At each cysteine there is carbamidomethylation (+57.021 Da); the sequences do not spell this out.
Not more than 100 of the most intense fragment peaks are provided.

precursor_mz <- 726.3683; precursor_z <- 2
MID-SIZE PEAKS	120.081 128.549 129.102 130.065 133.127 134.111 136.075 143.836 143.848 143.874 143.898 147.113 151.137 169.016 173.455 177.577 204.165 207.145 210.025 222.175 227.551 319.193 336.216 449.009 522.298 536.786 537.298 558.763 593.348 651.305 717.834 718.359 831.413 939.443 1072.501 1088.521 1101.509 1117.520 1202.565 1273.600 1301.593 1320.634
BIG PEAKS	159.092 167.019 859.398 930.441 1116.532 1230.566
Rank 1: GR[+6.0201]EFSFEAWNAK[+4.0251]
Probability: 80%
Alternatives: none found
Precursor neutral mass: 1450.722 Da
Annotation: 120.08 -> immonium F | 133.13 -> y1-H2O | 134.11 -> y1-NH3 | 151.14 -> y1 | 159.09 -> immonium W | 204.17 -> y2-H2O | 222.18 -> y2 | 319.19 -> y3-NH3 | 336.22 -> y3 | 522.30 -> y4 | 558.76 -> b9^2 | 651.31 -> b11^2 | 831.41 -> a7 | 859.40 -> b7 | 930.44 -> b8 | 939.44 -> y8-NH3 | 1088.52 -> a9 | 1116.53 -> b9 | 1202.57 -> a10 | 1230.57 -> b10 | 1273.60 -> a11 | 1301.59 -> b11

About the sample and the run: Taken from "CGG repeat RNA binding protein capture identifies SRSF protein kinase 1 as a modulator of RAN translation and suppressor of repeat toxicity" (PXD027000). organism=Homo sapiens. Triplex SILAC HEK293T, PP7-tagged RNA baits captured with PCP-3xFLAG on M2 FLAG beads; on-bead DTT reduction and trypsin digestion; 50 cm PepMap C18 nano-LC, 180 min gradient; Orbitrap Fusion. Conditions of this sample: strain: HEK293T; material: cells; extract: FLAG pull-down of PP7-tagged RNA. Digestion was done with trypsin. How were the spectra acquired? On Orbitrap Fusion, using HCD.